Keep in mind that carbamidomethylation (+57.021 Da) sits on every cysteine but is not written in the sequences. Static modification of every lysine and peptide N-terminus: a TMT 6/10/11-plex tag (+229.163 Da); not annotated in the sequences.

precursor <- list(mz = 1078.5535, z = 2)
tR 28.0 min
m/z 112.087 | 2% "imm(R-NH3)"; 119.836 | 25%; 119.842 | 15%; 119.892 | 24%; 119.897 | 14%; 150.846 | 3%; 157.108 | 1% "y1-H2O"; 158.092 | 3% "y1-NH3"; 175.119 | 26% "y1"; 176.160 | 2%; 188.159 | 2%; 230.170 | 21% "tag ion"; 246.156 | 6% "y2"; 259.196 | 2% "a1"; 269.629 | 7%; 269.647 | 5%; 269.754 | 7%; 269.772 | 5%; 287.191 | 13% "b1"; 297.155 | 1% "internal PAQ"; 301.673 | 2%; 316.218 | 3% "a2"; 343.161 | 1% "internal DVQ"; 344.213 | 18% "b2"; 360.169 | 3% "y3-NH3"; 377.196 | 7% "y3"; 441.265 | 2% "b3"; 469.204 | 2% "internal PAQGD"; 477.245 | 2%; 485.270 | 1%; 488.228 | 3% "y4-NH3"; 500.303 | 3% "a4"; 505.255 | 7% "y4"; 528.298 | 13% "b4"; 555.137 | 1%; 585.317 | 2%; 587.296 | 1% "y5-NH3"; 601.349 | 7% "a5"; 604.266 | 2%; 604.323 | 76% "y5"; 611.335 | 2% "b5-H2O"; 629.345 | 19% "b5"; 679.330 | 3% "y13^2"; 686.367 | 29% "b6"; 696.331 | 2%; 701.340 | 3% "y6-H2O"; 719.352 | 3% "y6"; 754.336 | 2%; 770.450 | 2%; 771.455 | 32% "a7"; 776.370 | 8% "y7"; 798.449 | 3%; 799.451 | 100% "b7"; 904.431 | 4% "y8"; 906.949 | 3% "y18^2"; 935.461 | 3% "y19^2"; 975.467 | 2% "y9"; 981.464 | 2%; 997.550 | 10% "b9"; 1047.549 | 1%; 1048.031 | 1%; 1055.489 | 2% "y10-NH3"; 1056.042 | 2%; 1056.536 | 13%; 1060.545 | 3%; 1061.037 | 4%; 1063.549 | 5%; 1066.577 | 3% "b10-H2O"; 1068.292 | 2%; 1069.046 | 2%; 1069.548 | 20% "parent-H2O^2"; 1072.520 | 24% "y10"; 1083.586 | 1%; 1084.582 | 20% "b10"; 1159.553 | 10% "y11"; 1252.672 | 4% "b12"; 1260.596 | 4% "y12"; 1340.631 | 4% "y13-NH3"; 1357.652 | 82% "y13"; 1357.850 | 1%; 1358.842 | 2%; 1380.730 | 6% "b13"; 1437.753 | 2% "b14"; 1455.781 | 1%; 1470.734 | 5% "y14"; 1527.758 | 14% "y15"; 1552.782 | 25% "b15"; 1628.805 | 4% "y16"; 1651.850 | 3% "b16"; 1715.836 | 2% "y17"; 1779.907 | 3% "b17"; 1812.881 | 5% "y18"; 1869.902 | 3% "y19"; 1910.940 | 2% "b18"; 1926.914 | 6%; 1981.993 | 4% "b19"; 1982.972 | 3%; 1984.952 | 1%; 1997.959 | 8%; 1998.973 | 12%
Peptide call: GGPSTGLPTSPAQGDVQMAR (99%)
Modifications: only the fixed ones | Chemical formula: C87[13C]4H151N26[15N]O31S | Calculated mass: 2155.0895 Da | Precursor error: +1.4 ppm | Share of listed intensity explained: 78% | Cleavages seen: 19 of 19 | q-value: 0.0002 | Measured neutral mass: 2155.092 Da | Stretches of unproven order: none

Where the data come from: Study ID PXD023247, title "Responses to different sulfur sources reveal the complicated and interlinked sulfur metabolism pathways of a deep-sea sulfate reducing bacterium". In terms of species, the sample is from Oceanidesulfovibrio marinus. Recorded for this sample: run type: fraction series; strain: CS1; material: cells. The protein sample was treated with trypsin for digestion. Acquired on Q Exactive Plus with HCD.